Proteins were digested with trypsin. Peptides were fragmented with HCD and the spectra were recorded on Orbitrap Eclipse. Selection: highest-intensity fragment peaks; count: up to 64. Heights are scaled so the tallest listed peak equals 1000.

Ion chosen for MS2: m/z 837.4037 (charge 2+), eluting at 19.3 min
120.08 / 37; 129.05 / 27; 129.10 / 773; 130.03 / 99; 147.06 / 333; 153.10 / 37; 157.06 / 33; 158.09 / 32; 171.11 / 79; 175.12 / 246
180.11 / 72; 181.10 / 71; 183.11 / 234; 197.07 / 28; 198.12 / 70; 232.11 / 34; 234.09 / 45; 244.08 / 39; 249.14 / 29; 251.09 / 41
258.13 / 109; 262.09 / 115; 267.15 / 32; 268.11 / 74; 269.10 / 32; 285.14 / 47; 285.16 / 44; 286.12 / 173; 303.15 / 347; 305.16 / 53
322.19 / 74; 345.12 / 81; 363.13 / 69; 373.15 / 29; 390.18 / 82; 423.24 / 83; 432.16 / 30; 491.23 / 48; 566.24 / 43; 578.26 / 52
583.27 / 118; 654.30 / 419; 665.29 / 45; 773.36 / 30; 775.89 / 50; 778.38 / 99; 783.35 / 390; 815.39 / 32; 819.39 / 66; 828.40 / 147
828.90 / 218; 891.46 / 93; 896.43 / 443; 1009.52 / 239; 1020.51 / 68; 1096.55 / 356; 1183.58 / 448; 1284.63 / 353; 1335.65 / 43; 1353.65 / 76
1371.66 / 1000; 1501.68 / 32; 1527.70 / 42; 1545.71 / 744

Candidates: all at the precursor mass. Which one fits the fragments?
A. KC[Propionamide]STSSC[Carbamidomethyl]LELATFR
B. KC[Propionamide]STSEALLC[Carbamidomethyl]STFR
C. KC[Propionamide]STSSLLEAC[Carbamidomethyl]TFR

Candidate C, KC[Propionamide]STSSLLEAC[Carbamidomethyl]TFR. Matching b and y ions: 15 for A, 13 for B and 22 for C.

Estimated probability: 90%
Identified fragments: 120.08 F immonium; 158.09 y1-NH3; 175.12 y1; 234.09 C[Propionamide]S-CO internal; 244.08 C[Propionamide]S-H2O internal; 262.09 C[Propionamide]S internal; 285.14 b2-H2O; 286.12 b2-NH3; 303.15 b2; 305.16 y2-NH3; 322.19 y2; 345.12 C[Propionamide]ST-H2O internal; 363.13 C[Propionamide]ST internal; 373.15 b3-NH3; 390.18 b3; 423.24 y3; 491.23 b4; 566.24 y4-NH3; 578.26 b5; 583.27 y4; 654.30 y5; 665.29 b6; 773.36 y13^2+; 778.38 b7; 783.35 y6; 828.40 prec-H2O^2+; 828.90 prec-NH3^2+; 891.46 b8; 896.43 y7; 1009.52 y8; 1020.51 b9; 1096.55 y9; 1183.58 y10; 1284.63 y11; 1353.65 y12-H2O; 1371.66 y12; 1527.70 y13-H2O; 1545.71 y13